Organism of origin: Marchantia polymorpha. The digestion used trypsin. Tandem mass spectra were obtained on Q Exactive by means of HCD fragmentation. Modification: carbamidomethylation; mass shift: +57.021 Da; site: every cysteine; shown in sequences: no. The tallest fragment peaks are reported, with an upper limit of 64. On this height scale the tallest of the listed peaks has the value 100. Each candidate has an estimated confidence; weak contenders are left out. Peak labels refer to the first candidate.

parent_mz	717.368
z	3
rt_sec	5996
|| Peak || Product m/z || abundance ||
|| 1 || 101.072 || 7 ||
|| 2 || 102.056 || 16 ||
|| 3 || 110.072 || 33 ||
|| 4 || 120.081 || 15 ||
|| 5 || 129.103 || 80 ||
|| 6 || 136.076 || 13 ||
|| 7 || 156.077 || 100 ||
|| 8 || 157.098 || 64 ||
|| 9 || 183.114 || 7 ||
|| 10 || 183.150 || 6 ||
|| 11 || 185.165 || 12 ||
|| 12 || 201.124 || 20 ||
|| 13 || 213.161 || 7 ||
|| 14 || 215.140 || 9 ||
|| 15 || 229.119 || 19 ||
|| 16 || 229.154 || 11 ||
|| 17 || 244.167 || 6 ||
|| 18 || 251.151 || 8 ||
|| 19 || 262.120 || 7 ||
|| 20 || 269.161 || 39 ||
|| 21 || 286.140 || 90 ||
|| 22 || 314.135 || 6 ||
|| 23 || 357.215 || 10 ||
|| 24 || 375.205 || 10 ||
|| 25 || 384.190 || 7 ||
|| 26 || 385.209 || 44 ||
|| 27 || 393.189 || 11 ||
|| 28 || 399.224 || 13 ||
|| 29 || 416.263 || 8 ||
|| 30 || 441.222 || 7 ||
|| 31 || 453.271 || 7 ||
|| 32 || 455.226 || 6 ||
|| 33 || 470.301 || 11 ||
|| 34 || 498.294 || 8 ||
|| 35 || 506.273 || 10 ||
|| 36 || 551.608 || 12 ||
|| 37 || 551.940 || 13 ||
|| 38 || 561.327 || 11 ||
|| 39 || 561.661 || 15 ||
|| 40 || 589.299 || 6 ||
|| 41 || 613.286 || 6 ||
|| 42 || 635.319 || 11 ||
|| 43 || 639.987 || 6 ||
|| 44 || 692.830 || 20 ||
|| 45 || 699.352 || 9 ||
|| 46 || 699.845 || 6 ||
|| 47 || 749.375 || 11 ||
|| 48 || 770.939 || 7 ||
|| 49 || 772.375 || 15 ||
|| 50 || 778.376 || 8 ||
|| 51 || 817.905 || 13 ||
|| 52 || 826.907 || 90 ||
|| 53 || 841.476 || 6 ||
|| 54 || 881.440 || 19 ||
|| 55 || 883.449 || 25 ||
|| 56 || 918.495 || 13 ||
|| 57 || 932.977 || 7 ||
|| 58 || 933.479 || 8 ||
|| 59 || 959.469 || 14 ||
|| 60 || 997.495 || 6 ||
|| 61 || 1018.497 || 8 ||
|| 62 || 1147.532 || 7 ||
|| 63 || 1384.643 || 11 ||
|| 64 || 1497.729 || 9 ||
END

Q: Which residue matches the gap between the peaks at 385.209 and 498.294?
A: Observed 113.085, residue mass 113.084, matched to leucine or isoleucine (L/I).

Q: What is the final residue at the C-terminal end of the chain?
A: H = histidine.

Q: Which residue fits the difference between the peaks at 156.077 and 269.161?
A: A residue mass of 113.084, that of leucine or isoleucine (L/I), matches the observed gap of 113.084.

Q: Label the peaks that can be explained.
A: 102.06 -> E immonium, 110.07 -> H immonium, 129.10 -> a2, 156.08 -> y1, 157.10 -> b2, 183.11 -> int. SL-18, 185.17 -> int. VL-28, 201.12 -> int. SL, 213.16 -> int. VL, 229.12 -> int. VE, 251.15 -> y2-18, 269.16 -> y2, 286.14 -> b3, 314.14 -> int. PES, 357.22 -> a4, 384.19 -> y3, 385.21 -> b4, 393.19 -> int. PSAH, 441.22 -> y8^2+, 455.23 -> y4, 470.30 -> a5, 498.29 -> b5, 506.27 -> int. PSAHI, 613.29 -> int. PESLAD, 635.32 -> int. PSAHIE, 699.35 -> y12^2+, 778.38 -> y14^2+, 817.91 -> y15-18^2+, 826.91 -> y15^2+, 881.44 -> y8, 883.45 -> y16^2+, 932.98 -> y17^2+, 933.48 -> y17^2+ 13C, 1018.50 -> y9, 1147.53 -> y10

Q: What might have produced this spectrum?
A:
* GVEVLPSAHIEHPESLADLH, 0.99

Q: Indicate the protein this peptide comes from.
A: Ubiquitin-like domain-containing protein (Mp_7g19730, A0AAF6C1J3), residues 859 to 878 (shared; other genes: 1).

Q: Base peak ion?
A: The identity of the m/z 156.077 peak is y1: the last residue (H), charge 1+.

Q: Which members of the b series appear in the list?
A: b2, b3, b4 and b5.

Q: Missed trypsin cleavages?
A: No site was missed.